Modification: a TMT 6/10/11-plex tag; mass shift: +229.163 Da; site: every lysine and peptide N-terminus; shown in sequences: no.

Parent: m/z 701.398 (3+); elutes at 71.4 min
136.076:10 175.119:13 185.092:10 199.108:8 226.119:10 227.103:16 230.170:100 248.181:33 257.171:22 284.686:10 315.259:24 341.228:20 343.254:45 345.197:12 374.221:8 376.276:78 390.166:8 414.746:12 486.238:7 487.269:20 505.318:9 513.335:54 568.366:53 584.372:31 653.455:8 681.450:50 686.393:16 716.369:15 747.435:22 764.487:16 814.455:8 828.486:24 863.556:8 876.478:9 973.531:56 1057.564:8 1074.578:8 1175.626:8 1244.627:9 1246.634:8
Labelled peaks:
376.276,y1
513.335,y2
257.171,y2²⁺
584.372,y3
747.435,y4
374.221,y4²⁺
876.478,y5
973.531,y6
487.269,y6²⁺
1074.578,y7
1175.626,y8
343.254,b1
568.366,b3
681.450,b4
828.486,b5
764.487,b5-CH4SO
863.556,b6-CH4SO
315.259,a1
653.455,a4
199.108,int TP
226.119,int PQ
227.103,int PE
390.166,int PEY
486.238,int PQLM(ox)
136.076,Y immonium
230.170,intact tag
Best candidate: IPQLM(ox)VTTPEYAHK [99%]
Theoretical neutral mass: 2101.1647 Da
Bond coverage: 12 of 13
Neutral mass: 2101.172 Da

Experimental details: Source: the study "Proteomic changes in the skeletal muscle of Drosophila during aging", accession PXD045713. Sample from Drosophila melanogaster. Proteins were cut into peptides with trypsin. Peptides were fragmented with HCD and the spectra were recorded on Orbitrap Fusion.